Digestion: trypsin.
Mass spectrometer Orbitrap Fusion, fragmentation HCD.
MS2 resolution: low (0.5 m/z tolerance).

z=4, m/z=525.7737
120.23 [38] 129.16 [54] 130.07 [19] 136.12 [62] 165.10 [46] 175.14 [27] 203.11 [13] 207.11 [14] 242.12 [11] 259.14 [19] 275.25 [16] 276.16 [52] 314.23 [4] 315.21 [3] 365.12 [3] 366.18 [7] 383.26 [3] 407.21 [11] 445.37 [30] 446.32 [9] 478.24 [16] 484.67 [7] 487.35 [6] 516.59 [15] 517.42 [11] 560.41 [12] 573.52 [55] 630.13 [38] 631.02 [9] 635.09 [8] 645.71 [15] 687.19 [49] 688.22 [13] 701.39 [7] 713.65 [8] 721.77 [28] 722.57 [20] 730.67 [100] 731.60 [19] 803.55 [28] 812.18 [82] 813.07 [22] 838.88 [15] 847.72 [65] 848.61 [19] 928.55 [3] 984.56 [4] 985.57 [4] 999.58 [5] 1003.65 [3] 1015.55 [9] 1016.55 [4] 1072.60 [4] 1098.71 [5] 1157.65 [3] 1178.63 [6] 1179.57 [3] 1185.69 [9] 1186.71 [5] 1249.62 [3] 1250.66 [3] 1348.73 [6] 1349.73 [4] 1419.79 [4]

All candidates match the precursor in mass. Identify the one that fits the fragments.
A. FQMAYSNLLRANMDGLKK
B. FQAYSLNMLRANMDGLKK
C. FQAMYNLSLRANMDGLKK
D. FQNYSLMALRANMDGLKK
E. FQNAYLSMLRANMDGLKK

The answer is A. b and y ion matches: 15 for A, 7 for B, 11 for C, 9 for D and 7 for E.

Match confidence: confident
Peaks accounted for: y2 (275.25), y4 (445.37), y5 (560.41), y9²⁺ (516.59), y10²⁺ (573.52), y11²⁺ (630.13), y12²⁺ (687.19), y13²⁺ (730.67), y13³⁺ (487.35), y14²⁺ (812.18), y15²⁺ (847.72), b2 (276.16), b3 (407.21), b4 (478.24), y1-H2O (129.16), y9-NH3 (1015.55), b2-NH3 (259.14), y13-H2O²⁺ or y13-NH3²⁺ (721.77), F immonium (120.23), Y immonium (136.12), y4+i (446.32), y9-NH3+i (1016.55)